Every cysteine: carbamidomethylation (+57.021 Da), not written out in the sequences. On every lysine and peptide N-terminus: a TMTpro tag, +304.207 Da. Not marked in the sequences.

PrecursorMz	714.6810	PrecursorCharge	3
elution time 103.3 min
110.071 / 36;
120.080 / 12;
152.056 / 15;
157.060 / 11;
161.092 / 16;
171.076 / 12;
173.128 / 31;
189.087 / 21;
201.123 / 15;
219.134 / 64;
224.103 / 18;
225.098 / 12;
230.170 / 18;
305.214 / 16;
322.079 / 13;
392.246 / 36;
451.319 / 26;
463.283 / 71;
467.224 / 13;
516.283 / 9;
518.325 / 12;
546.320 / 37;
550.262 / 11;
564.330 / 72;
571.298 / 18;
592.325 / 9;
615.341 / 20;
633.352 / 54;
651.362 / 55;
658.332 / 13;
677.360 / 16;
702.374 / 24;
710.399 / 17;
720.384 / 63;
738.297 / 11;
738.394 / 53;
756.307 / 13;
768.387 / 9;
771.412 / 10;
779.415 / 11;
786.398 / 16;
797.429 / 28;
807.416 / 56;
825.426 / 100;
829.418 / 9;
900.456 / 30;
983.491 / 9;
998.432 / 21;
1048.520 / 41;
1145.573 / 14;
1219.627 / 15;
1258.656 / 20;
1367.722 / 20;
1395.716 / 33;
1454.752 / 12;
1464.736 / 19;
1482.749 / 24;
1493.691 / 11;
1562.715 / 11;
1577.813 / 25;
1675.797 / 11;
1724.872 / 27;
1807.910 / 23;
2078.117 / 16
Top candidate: SATSSSPGS[Phospho]PLHSLETSL - 80% / SATSSSPGS[Phospho]PIHSLETSL - 15%
Precursor neutral mass: 2141.021 Da
Identified fragments for the leading candidate: y2 = 219.134, y7 = 786.398, b1 = 392.246, b2 = 463.283, b3 = 564.330, b4 = 651.362, b5 = 738.394, b6 = 825.426, b12 = 1493.691, y2-H2O = 201.123, y7-H2O = 768.387, y12-H3PO4 = 1219.627, b3-H2O = 546.320, b4-H2O = 633.352, b5-H2O = 720.384, b6-H2O = 807.416, b9-H3PO4 = 1048.520, b10-H3PO4 = 1145.573, b11-H3PO4 = 1258.656, b12-H3PO4 = 1395.716, b13-H3PO4 = 1482.749, b13-H2O = 1562.715, b14-H2O = 1675.797, b15-H3PO4 = 1724.872, a5 = 710.399, a6 = 797.429, TS-CO internal = 161.092, TS-H2O internal = 171.076, TS internal = 189.087, HS internal = 225.098, PGS[Phospho] internal = 322.079, HSLE internal = 467.224, PLHSLE internal = 677.360, immonium H = 110.071, intact tag = 305.214

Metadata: organism=Mus musculus. Sample details: material: chondrocytes; extract: phosphopeptide enriched (Fe-NTA); fraction: 02. The digest was prepared with trypsin. Instrument = Orbitrap Fusion Lumos.